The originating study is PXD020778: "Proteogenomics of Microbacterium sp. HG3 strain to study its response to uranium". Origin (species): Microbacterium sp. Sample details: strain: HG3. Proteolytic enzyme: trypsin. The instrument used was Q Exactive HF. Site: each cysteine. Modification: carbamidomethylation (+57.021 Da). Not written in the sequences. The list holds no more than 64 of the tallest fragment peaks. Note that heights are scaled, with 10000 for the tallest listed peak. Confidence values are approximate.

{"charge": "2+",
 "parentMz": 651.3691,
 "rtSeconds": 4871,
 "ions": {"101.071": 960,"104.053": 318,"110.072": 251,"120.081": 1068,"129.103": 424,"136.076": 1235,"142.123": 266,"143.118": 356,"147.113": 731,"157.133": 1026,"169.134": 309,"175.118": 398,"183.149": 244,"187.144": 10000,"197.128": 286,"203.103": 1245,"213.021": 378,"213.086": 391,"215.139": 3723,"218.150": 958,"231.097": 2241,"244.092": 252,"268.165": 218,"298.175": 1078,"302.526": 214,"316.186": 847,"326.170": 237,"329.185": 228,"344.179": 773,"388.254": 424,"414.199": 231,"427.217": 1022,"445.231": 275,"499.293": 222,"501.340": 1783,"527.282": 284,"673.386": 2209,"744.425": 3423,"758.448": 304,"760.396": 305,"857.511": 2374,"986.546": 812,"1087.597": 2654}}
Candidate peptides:
1. TLTELAGDLGLAK [0.99]
Modifications: none
Molecular formula: C57H100N14O20
Error: -0.1 ppm
Bond coverage: 9 of 12
Measured neutral mass: 1300.724 Da
Order not shown by the fragments: T1-L2, G7-D8, G10-L11
Peak labels:
129.103	y1-18
147.113	y1
187.144	a2
197.128	b2-18
203.103	internal TE-28
213.086	internal TE-18
215.139	b2
218.150	y2
231.097	internal TE
244.092	internal AGD
298.175	b3-18
316.186	b3
326.170	internal LTE-18
344.179	internal LTE
388.254	y4
427.217	b4-18
445.231	b4
501.340	y5
673.386	y7
744.425	y8
857.511	y9
986.546	y10
1087.597	y11